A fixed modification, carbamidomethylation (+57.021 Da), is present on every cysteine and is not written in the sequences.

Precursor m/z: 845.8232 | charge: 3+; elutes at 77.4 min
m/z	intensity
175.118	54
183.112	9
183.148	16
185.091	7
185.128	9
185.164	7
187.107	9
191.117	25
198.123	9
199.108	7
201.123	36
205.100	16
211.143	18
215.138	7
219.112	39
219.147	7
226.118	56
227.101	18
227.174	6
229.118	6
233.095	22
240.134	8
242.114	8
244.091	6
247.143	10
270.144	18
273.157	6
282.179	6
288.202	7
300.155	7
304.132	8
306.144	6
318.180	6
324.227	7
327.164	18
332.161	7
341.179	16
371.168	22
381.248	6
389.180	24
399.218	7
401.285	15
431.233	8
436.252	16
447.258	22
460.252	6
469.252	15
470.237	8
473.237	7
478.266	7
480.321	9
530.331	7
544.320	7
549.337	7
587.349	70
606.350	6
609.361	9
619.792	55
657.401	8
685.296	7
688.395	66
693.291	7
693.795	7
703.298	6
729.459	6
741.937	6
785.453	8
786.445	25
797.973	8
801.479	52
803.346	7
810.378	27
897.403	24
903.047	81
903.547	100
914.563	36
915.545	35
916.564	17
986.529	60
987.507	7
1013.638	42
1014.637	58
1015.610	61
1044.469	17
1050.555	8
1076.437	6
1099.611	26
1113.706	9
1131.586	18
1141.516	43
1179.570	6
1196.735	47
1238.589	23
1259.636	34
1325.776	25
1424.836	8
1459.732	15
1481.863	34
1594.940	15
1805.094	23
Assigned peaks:
175.118,y1+ +R
288.202,y2+ +L
401.285,y3+ +I
729.459,y6+ +VTQ
1196.735,y10+
1325.776,y11+ +E
1424.836,y12+ +V
1481.863,y13+ +G
1594.940,y14+ +L
797.973,y14++
1805.094,y16+ +PL
903.047,y16++
1015.610,y18++ +PQ
219.112,b2+ +FA
306.144,b3+ +S
389.180,b4-H2O+
191.117,a2+
324.227,internal PLL
381.248,internal PLLG
436.252,internal PQPL
480.321,internal PLLGV
549.337,internal PQPLL
609.361,internal PLLGVE
903.547,y16++ isotope
Matches:
1. FASTVPQPLLGVEPEKLVTQILR (confidence 0.99)
Modifications: none
Error: +0.2 ppm
Explained intensity: 32%
Backbone bonds with an ion: 13 of 22
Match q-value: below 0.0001
From protein: OBG-type G domain-containing protein (PTTT1_LOCUS2734, A0A8J9S1W6)
Residues: 175-197
Further peaks fit a co-eluting peptide: TMAECLAEELINAAR, 2+, precursor 846.41. Ions: b2+ 233.095, b3+ 304.132, y4+ 431.233, y5+ 544.320, y6+ 657.401, y7+ 786.445, y9+ 986.529, y10+ 1099.611, y11+ 1259.636

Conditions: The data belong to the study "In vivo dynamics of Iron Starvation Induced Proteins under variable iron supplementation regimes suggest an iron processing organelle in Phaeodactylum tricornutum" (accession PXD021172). Source species: Phaeodactylum tricornutum. Conditions of this sample: material: cells. Proteolysis was carried out with trypsin. Spectra from Q Exactive Plus.